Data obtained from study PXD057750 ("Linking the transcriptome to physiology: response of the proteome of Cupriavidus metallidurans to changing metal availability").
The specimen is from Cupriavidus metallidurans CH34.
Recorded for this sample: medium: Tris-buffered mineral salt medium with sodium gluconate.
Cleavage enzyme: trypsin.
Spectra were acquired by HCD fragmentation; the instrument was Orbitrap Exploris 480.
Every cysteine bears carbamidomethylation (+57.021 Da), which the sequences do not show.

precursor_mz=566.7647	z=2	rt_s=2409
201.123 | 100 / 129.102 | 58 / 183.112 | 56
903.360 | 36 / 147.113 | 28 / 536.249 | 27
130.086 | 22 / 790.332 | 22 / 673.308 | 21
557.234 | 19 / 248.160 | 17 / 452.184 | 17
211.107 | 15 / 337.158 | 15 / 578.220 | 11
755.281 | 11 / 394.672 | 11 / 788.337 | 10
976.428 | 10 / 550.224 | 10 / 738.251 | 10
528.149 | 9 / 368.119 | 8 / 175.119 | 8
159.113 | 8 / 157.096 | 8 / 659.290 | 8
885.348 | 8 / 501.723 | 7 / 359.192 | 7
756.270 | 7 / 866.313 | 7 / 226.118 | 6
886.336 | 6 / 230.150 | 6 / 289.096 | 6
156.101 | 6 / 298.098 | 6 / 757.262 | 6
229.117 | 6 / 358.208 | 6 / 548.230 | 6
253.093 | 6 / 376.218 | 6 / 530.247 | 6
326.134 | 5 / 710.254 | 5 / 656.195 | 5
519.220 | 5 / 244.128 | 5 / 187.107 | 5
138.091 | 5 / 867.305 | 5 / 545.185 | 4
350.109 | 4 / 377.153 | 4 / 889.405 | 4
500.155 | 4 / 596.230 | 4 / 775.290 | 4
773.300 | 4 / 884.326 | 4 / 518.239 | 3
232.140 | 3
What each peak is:
mz,ion
129.102,a2
790.332,y6
976.428,y8
175.119,y1
157.096,b2
659.290,y5
226.118,b3-H2O
530.247,y4
244.128,b3
889.405,y7
773.300,y6-NH3
Peptide: GVSVMEMSHR
Chance of being right: 90%
Mods: none
Elemental formula: C45H77N15O15S2
Precursor error: -1.5 ppm
Protein: Phosphoserine aminotransferase (serC, Q1LQH5)
Residues: 49-58
Precursor neutral mass: 1131.515 Da
Specificity: one end was not made by the enzyme
Stretches of unproven order: G1-V2, M7-H9